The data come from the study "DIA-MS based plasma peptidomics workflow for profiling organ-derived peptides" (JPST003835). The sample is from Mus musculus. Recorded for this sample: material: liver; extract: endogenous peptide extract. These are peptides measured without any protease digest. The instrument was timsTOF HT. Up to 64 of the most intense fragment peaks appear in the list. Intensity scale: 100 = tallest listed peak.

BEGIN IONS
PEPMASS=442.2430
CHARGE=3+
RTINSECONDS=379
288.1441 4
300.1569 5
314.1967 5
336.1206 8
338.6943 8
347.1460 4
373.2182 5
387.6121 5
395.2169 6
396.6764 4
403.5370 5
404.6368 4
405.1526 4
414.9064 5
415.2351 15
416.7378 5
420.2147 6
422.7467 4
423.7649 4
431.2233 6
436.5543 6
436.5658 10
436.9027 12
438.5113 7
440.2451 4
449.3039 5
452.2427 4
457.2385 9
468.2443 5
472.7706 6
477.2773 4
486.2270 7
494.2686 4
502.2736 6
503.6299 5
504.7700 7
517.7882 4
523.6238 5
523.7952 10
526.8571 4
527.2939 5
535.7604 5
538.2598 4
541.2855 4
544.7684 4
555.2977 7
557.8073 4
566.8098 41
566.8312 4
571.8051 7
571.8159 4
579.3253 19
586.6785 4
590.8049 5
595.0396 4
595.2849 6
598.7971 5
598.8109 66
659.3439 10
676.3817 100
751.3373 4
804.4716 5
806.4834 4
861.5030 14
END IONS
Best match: KSTM[Oxidation]GKPQRLY
Estimated probability: 0.99
Also possible: none
Source protein: Large ribosomal subunit protein uL1 (Rpl10a, P53026); Location: 207-217; Species: Mus musculus; Precursor neutral mass: 1323.707 Da; Order taken from the database: Q8-Y11
Fragment ions:
300.1569 → b3-NH3
338.6943 → y5^2
436.5658 → precursor-NH3^3
436.9027 → precursor-NH3^3+i
472.7706 → y8-CH4SO^2
504.7700 → y8^2
555.2977 → y9^2
566.8098 → y10-CH4SO^2
579.3253 → y4
598.8109 → y10^2
659.3439 → y5-NH3
676.3817 → y5
804.4716 → y6
861.5030 → y7